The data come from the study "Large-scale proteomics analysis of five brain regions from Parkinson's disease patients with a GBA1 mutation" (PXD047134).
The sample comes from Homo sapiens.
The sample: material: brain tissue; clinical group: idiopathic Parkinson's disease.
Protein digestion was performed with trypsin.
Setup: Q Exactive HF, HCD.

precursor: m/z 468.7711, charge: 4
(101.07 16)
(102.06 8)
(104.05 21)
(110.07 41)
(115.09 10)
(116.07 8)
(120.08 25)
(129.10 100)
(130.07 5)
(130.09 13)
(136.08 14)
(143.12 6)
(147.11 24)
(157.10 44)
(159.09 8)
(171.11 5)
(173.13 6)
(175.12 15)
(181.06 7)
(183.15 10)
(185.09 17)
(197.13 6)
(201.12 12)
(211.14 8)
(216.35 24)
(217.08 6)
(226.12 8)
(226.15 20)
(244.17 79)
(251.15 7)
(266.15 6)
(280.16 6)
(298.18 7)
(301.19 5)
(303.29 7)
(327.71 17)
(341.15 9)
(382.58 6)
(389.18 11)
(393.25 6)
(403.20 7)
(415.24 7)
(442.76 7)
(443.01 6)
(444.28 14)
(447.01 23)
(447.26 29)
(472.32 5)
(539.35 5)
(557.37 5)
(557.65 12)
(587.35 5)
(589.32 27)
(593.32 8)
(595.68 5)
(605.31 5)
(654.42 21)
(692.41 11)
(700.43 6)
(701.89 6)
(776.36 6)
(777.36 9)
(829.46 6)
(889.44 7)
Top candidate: SPQDEGLHLLKPLSIPK
Conf.: 0.99
Other contenders: none found
Mods: none
Monoisotopic mass: 1871.0516 Da
Error: +1.9 ppm
Bond coverage: 7 of 16
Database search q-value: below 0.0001
Organism: Homo sapiens
Measured neutral mass: 1871.055 Da
Peak labels:
(101.07 16) Q immonium
(102.06 8) E immonium
(104.05 21) ?
(110.07 41) H immonium
(115.09 10) ?
(116.07 8) ?
(120.08 25) ?
(129.10 100) y1-H2O+
(130.07 5) ?
(130.09 13) y1-NH3+
(136.08 14) ?
(143.12 6) ?
(147.11 24) y1+
(157.10 44) a2+
(159.09 8) ?
(171.11 5) ?
(173.13 6) ?
(175.12 15) ?
(181.06 7) ?
(183.15 10) ?
(185.09 17) b2+
(197.13 6) ?
(201.12 12) ?
(211.14 8) ?
(216.35 24) ?
(217.08 6) ?
(226.12 8) ?
(226.15 20) y2-H2O+
(244.17 79) y2+
(251.15 7) ?
(266.15 6) ?
(280.16 6) int PLS-H2O
(298.18 7) int PLS
(301.19 5) ?
(303.29 7) ?
(327.71 17) y6++
(341.15 9) int PQD
(382.58 6) y10+++
(389.18 11) ?
(393.25 6) ?
(403.20 7) ?
(415.24 7) ?
(442.76 7) ?
(443.01 6) ?
(444.28 14) y4+
(447.01 23) y16++++
(447.26 29) y16++++ isotope
(472.32 5) ?
(539.35 5) y5-H2O+
(557.37 5) ?
(557.65 12) ?
(587.35 5) ?
(589.32 27) ?
(593.32 8) ?
(595.68 5) y16+++
(605.31 5) ?
(654.42 21) y6+
(692.41 11) ?
(700.43 6) ?
(701.89 6) ?
(776.36 6) ?
(777.36 9) ?
(829.46 6) ?
(889.44 7) ?